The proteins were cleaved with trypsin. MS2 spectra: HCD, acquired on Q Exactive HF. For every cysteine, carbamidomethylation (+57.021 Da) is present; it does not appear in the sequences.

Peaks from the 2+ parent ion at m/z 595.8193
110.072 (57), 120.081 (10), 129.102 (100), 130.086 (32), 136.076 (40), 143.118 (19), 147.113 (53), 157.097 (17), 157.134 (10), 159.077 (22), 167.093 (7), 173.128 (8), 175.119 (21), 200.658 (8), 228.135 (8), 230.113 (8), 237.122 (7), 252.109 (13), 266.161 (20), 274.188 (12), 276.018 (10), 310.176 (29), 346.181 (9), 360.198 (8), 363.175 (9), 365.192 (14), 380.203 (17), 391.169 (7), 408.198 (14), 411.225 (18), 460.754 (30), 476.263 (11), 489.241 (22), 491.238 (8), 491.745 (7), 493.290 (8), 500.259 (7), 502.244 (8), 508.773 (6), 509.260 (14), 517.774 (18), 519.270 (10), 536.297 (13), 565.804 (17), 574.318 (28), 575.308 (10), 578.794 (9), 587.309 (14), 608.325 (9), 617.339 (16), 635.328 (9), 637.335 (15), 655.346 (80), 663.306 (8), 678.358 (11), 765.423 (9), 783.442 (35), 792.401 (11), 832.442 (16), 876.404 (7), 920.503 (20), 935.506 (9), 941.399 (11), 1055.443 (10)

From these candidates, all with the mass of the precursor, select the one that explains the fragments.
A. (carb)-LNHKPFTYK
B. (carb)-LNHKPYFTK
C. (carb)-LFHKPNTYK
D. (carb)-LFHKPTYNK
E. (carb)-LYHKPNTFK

Answer A: (carb)-LNHKPFTYK.

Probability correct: 90%
Interpreted peaks: {"147.113": "y_1", "310.176": "y_2", "411.225": "y_3", "655.346": "y_5", "783.442": "y_6", "920.503": "y_7", "460.754": "y_7++", "517.774": "y_8++", "157.097": "b_1", "408.198": "b_3", "536.297": "b_4", "130.086": "y_1-NH3", "637.335": "y_5-H2O", "765.423": "y_6-H2O", "508.773": "y_8-H2O++", "509.260": "y_8-NH3++", "391.169": "b_3-NH3", "519.270": "b_4-NH3", "129.102": "a_1", "380.203": "a_3", "587.309": "parent-NH3++", "252.109": "int(NH)", "266.161": "int(HK)", "110.072": "H immonium", "120.081": "F immonium", "136.076": "Y immonium"}